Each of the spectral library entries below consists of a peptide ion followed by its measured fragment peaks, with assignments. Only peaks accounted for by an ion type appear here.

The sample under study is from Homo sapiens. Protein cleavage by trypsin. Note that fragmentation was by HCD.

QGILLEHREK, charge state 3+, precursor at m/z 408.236
'101.071' '24' "a1"
'102.055' '18' "immonium E"
'110.072' '20' "immonium H"
'129.102' '32' "y1-H2O"
'130.086' '14' "y1-NH3"
'143.118' '66' "int. GI-CO"
'147.113' '20' "y1"
'168.077' '25' "b2-H2O"
'169.061' '19' "b2-NH3"
'171.113' '33' "int. GI"
'199.181' '42' "int. IL-CO"
'215.139' '12' "int. LE-CO"
'227.175' '22' "int. IL"
'243.134' '8' "int. LE"
'276.156' '10' "y2"
'281.161' '23' "b3-H2O"
'282.142' '8' "b3-NH3"
'285.161' '50' "y4^2"
'299.171' '8' "b3"
'340.677' '34' "y5-H2O^2"
'349.683' '27' "y5^2"
'394.245' '41' "b4-H2O"
'395.231' '11' "b4-NH3"
'396.228' '17' "b7^2"
'397.220' '11' "y6-H2O^2"
'402.232' '85' "precursor-H2O^3"
'406.225' '96' "y6^2"
'432.257' '20' "y3"
'453.762' '8' "y7-H2O^2"
'462.767' '100' "y7^2"
'507.329' '15' "b5-H2O"
'519.310' '9' "y8^2"
'538.797' '19' "b9^2"
'547.820' '16' "y9^2"
'569.316' '74' "y4"
'636.373' '8' "b6-H2O"
'680.347' '14' "y5-H2O"
'681.339' '10' "y5-NH3"
'698.358' '65' "y5"
'811.442' '28' "y6"
Assignment confidence: 0.99

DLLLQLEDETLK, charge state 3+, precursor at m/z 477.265
'129.102' '8' "y1-H2O"
'130.086' '9' "y1-NH3"
'147.113' '13' "y1"
'197.129' '6' "int. TL-H2O"
'199.181' '22' "int. LL-CO"
'201.123' '100' "a2"
'215.140' '3' "int. TL"
'225.123' '7' "int. LE-H2O"
'227.066' '3' "int. ED-H2O"
'227.175' '12' "int. LL"
'229.118' '49' "b2"
'242.150' '15' "int. LQ"
'243.134' '5' "int. LE"
'245.077' '2' "int. ED"
'260.197' '4' "y2"
'324.194' '2' "b3-H2O"
'342.202' '50' "b3"
'343.236' '6' "y3-H2O"
'355.234' '12' "int. LLQ"
'427.291' '2' "a4"
'455.286' '20' "b4"
'468.317' '2' "int. LLLQ"
'472.275' '14' "y4-H2O"
'555.349' '2' "a5"
'566.320' '4' "b5-NH3"
'583.345' '7' "b5"
'587.304' '42' "y5-H2O"
'605.314' '8' "y5"
'696.430' '5' "b6"
'716.347' '26' "y6-H2O"
'734.361' '4' "y6"
'829.430' '26' "y7-H2O"
'847.441' '3' "y7"
'957.487' '6' "y8-H2O"
Assignment confidence: 0.99